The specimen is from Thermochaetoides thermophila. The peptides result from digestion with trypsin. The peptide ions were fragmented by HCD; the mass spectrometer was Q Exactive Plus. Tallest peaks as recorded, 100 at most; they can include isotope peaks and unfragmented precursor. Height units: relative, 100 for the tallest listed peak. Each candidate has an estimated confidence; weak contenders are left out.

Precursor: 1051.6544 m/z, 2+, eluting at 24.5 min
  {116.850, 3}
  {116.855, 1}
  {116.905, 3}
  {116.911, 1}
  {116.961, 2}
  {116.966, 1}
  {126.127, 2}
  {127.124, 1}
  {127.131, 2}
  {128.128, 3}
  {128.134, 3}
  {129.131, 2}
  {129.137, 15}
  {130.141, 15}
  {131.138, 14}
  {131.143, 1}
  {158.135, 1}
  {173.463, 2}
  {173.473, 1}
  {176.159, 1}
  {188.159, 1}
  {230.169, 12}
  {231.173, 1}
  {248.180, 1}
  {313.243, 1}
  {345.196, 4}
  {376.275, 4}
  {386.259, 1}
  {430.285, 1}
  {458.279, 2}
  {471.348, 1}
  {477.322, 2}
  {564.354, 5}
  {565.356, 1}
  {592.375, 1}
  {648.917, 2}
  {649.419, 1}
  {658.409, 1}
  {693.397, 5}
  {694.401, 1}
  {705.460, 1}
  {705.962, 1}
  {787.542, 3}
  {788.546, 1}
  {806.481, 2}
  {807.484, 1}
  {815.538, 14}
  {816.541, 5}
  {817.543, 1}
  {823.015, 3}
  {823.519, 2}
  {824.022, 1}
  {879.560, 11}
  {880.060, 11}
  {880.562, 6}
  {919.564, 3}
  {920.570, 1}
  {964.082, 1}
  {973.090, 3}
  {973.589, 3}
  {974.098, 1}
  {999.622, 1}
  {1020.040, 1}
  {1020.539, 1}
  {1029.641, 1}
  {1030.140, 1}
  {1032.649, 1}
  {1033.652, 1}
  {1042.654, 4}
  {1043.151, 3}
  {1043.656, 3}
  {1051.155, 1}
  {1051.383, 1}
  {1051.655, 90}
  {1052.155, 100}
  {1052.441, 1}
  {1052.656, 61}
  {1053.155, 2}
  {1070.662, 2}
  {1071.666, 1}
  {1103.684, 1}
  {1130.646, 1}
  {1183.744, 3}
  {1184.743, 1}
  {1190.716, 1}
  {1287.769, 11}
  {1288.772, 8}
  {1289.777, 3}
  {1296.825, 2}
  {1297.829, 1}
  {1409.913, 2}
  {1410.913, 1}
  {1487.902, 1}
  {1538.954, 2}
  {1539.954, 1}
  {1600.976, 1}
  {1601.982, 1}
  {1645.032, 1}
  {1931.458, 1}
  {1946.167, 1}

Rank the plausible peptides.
{"[TMT6plex]-DIK[TMT6plex]PSAILIESTK[TMT6plex]": 0.99}

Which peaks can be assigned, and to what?
126.127 reporter ion | 127.124 reporter ion | 127.131 reporter ion | 128.128 reporter ion | 128.134 reporter ion | 129.131 reporter ion | 129.137 reporter ion | 130.141 reporter ion | 131.138 reporter ion | 131.143 reporter ion | 230.169 intact tag | 231.173 intact tag isotope | 345.196 b1 | 376.275 y1 | 430.285 a2 | 458.279 b2 | 471.348 int. IK[TMT6plex] | 477.322 y2 | 564.354 y3 | 565.356 y3 isotope | 592.375 b7++ | 648.917 b8++ | 649.419 b8++ isotope | 693.397 y4 | 694.401 y4 isotope | 705.460 b9++ | 705.962 b9++ isotope | 787.542 a3 | 788.546 a3 isotope | 806.481 y5 | 807.484 y5 isotope | 815.538 b3 | 816.541 b3 isotope | 817.543 b3 2nd isotope | 823.015 y11++ | 823.519 y11++ isotope | 824.022 y11++ 2nd isotope | 879.560 y12++ | 880.060 y12++ isotope | 880.562 y12++ 2nd isotope | 919.564 y6 | 920.570 y6 isotope | 999.622 b5 | 1032.649 y7 | 1033.652 y7 isotope | 1042.654 parent-H2O++ | 1043.151 parent-H2O++ isotope | 1043.656 parent-H2O++ 2nd isotope | 1051.655 parent++ | 1052.155 parent++ isotope | 1052.656 parent++ 2nd isotope | 1053.155 parent++ 3rd isotope | 1070.662 b6 | 1071.666 b6 isotope | 1103.684 y8 | 1183.744 b7 | 1184.743 b7 isotope | 1190.716 y9 | 1287.769 y10 | 1288.772 y10 isotope | 1289.777 y10 2nd isotope | 1296.825 b8 | 1297.829 b8 isotope | 1409.913 b9 | 1410.913 b9 isotope | 1538.954 b10 | 1539.954 b10 isotope | 1645.032 y11